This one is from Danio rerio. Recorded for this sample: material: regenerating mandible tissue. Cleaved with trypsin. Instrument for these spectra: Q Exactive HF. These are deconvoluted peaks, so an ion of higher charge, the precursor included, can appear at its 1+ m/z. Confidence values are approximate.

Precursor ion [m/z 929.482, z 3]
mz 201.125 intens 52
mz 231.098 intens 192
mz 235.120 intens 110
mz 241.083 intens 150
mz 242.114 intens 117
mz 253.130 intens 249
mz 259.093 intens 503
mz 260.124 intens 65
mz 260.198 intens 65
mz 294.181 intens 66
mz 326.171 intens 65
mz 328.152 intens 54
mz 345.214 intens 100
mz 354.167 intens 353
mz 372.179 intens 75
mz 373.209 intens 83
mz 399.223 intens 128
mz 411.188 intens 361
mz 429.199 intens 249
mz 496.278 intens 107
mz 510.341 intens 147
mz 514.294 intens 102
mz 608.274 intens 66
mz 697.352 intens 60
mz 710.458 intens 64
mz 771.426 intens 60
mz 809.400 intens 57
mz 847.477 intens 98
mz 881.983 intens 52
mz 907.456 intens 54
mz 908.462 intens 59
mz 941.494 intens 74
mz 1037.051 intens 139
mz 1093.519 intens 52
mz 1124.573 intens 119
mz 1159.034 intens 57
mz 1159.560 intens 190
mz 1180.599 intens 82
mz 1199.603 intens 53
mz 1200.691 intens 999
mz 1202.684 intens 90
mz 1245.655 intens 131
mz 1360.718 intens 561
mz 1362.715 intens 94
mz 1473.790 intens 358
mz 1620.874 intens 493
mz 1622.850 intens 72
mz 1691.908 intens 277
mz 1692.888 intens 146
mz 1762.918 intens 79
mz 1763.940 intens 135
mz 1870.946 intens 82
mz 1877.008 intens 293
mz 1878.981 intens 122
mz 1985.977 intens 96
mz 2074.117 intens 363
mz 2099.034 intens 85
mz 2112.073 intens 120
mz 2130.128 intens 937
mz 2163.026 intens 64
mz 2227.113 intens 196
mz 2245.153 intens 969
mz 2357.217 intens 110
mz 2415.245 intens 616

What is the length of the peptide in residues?
25 residues in total.

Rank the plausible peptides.
EELGIDGPVNAAFLC[Carbamidomethyl]PQQHTVHIIK
P(correct): 99%

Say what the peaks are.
{"internal TV": 201.125, "a2": 231.098, "b2-H2O": 241.083, "b2": 259.093, "y2": 260.198, "b3-H2O": 354.167, "b3": 372.179, "internal LGID": 399.223, "b4-H2O": 411.188, "b4": 429.199, "y4": 510.341, "y6": 710.458, "y15²⁺": 881.983, "y18²⁺": 1037.051, "y10": 1200.691, "y11": 1360.718, "y12": 1473.790, "y13": 1620.874, "y14": 1691.908, "y16": 1877.008, "y19": 2130.128, "y20": 2245.153, "y22": 2415.245}

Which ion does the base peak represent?
The signal at m/z 1200.691 corresponds to y10, namely the last 10 residues (PQQHTVHIIK), charge 1+.